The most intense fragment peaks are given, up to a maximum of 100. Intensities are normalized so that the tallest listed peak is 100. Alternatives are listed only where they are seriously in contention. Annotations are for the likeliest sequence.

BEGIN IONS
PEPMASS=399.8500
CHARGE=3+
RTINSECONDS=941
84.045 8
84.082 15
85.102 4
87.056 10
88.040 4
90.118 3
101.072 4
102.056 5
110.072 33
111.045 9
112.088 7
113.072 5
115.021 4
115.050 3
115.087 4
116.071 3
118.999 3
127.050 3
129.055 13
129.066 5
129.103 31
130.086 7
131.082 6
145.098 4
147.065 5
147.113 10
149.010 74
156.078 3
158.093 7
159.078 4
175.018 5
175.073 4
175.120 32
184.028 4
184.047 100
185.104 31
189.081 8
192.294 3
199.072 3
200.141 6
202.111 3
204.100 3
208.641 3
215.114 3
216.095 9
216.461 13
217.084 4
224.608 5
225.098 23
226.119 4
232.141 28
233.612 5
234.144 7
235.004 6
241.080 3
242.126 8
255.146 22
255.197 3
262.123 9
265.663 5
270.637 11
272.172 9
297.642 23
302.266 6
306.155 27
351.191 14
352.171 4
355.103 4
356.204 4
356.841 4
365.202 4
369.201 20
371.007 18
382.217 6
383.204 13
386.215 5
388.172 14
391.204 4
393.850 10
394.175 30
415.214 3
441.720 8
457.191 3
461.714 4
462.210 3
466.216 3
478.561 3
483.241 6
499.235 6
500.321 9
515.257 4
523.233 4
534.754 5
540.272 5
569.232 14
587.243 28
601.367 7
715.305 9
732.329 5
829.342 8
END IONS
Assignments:
84.045  Imm-E-H2O
87.056  Imm-N
88.040  Imm-D
102.056  a1
110.072  Imm-H
112.088  Imm-R-NH3
158.093  y1-NH3
175.120  y1
185.104  y3 2+
215.114  y2-NH3
232.141  y2
233.612  y4-NH3 2+
241.080  b2-H2O
242.126  y4 2+
262.123  y5-NH3 2+
270.637  y5 2+
297.642  y6-NH3 2+
306.155  y6 2+
351.191  y3-H2O
352.171  y3-NH3
369.201  y3
393.850  precursor-H2O 3+
394.175  precursor-NH3 3+
461.714  y9-NH3 2+
466.216  y4-NH3
483.241  y4
523.233  y5-NH3
534.754  y10 2+
540.272  y5
569.232  b5-H2O
587.243  b5
715.305  b7
829.342  b8
Top hit: EERGDAGNHGR
Assignment confidence: confident, 99%
Elemental formula: C45H72N20O19 | Error: -0.1 ppm | Backbone bonds with an ion: 7 of 10 | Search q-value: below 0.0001 | Source protein: RRM domain-containing protein (Esi_0055_0022, D7G466) | Organism: Ectocarpus siliculosus | Precursor neutral mass: 1196.528 Da | Order not fixed by the main ion series: E2-D5

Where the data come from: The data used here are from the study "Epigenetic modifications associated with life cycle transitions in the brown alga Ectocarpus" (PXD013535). The biological source of the sample is Ectocarpus siliculosus. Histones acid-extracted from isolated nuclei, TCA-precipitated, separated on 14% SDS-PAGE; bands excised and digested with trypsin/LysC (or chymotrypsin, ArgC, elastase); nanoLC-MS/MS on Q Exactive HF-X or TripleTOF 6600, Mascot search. The enzyme used for digestion was trypsin. The instrument in this experiment was Q Exactive HF-X; ions were fragmented by HCD.